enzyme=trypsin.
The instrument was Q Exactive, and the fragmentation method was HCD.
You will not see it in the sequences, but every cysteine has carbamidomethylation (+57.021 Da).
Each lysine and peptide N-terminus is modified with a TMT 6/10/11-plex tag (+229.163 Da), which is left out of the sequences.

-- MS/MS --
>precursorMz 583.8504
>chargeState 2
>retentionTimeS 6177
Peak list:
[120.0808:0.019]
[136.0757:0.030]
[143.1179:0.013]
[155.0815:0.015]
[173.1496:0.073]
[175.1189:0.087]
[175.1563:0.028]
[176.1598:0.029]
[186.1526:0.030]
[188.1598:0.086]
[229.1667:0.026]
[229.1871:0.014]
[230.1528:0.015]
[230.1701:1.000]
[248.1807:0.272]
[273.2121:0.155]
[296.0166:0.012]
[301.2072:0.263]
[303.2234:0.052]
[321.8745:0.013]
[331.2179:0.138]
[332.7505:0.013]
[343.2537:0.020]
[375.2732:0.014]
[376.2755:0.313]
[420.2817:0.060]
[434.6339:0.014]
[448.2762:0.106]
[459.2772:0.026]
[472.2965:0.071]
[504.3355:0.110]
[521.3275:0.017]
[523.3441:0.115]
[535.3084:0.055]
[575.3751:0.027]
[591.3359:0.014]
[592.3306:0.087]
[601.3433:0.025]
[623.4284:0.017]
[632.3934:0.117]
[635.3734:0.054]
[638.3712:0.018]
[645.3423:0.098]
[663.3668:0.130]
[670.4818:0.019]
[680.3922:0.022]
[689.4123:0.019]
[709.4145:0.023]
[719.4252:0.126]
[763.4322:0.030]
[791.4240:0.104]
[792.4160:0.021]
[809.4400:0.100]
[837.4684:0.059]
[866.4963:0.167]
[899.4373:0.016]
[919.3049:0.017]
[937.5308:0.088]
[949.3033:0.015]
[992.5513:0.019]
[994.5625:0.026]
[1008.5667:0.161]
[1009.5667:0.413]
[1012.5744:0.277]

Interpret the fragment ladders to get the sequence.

The neutral mass of the precursor (m/z 583.8504, 2+) is 1165.686 Da.

The y series is read from the C-terminus and starts from water plus a proton (19.018):
y1 376.2755: +357.2577 = K(+229.16)
y2 504.3355: +128.0600 = Q
y3 575.3751: +71.0396 = A
y4 632.3934: +57.0183 = G
y5 719.4252: +87.0318 = S
y6 866.4963: +147.0711 = F
Between the last y ion and the whole peptide (MH+): 300.20 = A with the terminal +229.16

The b-ion series, read from the N-terminus, with a start of 1.007 (one proton):
b1 301.2072: +300.1999 = A with the terminal +229.16
b2 448.2762: +147.0690 = F
b3 535.3084: +87.0322 = S
b4 592.3306: +57.0222 = G
b5 663.3668: +71.0362 = A
b6 791.4240: +128.0572 = Q
Last b -> MH+ - H2O (whole peptide): 357.26 = K(+229.16)

Matched to AFSGAQK, 1165.686 Da calc.

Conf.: high
What each peak is:
ion	m/z
y1	376.2755
y2	504.3355
y3	575.3751
y4	632.3934
y5	719.4252
y6	866.4963
b1	301.2072
b2	448.2762
b3	535.3084
b4	592.3306
b5	663.3668
b6	791.4240
a1	273.2121
a2	420.2817
a5	635.3734
a6	763.4322
immonium F	120.0808
intact tag	230.1701